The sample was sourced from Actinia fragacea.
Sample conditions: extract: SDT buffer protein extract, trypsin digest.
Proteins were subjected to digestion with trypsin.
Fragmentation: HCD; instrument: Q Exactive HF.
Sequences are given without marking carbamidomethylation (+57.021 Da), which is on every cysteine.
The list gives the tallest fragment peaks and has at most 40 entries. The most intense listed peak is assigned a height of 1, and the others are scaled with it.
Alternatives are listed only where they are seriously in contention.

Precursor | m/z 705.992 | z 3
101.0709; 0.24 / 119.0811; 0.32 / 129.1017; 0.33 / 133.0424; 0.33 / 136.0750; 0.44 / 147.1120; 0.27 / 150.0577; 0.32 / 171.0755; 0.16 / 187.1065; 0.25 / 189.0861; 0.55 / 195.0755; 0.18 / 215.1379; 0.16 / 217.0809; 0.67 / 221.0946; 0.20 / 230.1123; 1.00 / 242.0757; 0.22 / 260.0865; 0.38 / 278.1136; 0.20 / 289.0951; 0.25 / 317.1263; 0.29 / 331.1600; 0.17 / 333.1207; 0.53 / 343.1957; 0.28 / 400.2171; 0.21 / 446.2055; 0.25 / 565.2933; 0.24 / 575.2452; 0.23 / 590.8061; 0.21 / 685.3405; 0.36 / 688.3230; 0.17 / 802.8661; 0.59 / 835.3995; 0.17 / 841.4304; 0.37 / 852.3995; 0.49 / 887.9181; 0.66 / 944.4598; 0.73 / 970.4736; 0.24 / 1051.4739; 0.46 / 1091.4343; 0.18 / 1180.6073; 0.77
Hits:
1) SESSTGVCQPLEGVGALCHK: 90%
Modified residues: only the fixed ones | Chemical formula: C86H142N26O32S2 | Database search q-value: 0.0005 | Source protein: Alanine--glyoxylate aminotransferase (LOC116300507, A0A6P8I9I0) | Residues: 160-179
Assignments: 101.0709 [immonium Q], 129.1017 [y1-H2O+], 133.0424 [immonium C(cam)], 147.1120 [y1+], 189.0861 [a2+], 217.0809 [b2+], 317.1263 [int GVC], 590.8061 [y11++], 685.3405 [y6+], 841.4304 [y8+], 970.4736 [y9+], 1180.6073 [y11+]